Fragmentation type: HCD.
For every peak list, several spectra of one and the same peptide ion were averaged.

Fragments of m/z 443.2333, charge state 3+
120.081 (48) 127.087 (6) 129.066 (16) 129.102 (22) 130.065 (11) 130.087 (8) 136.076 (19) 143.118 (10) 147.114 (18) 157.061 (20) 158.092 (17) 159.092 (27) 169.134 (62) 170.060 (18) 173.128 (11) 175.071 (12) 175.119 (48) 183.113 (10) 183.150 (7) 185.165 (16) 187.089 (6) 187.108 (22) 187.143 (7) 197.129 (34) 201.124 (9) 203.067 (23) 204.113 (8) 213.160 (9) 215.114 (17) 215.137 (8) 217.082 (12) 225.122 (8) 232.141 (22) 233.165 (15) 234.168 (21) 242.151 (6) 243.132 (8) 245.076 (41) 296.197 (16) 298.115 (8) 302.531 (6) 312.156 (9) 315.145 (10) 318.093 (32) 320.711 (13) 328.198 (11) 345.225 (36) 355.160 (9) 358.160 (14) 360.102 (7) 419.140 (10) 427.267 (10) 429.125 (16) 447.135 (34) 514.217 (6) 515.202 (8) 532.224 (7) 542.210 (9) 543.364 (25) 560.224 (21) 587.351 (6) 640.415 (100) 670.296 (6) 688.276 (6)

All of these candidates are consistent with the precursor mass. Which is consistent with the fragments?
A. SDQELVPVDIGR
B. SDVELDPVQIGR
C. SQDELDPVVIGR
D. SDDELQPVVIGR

Select D (SDDELQPVVIGR). b and y ions with a match: 4 for A, 4 for B, 7 for C and 11 for D.

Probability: 0.99
Labelled peaks:
* 158.092 = y1-17
* 169.134 = int(PV-28)
* 175.071 = a2
* 175.119 = y1
* 185.165 = int(VI-28)
* 197.129 = int(PV)
* 203.067 = b2
* 213.160 = int(VI)
* 215.114 = y2-17
* 215.137 = int(EL-28)
* 217.082 = int(DE-28)
* 225.122 = int(EL-18)
* 232.141 = y2
* 242.151 = int(LQ)
* 243.132 = int(EL)
* 245.076 = int(DE)
* 296.197 = int(PVV)
* 318.093 = b3
* 320.711 = y6^2+
* 328.198 = y3-17
* 345.225 = y3
* 358.160 = int(DEL)
* 360.102 = int(DDE)
* 419.140 = a4
* 427.267 = y4-17
* 429.125 = b4-18
* 447.135 = b4
* 532.224 = a5
* 542.210 = b5-18
* 543.364 = y5
* 560.224 = b5
* 640.415 = y6
* 688.276 = b6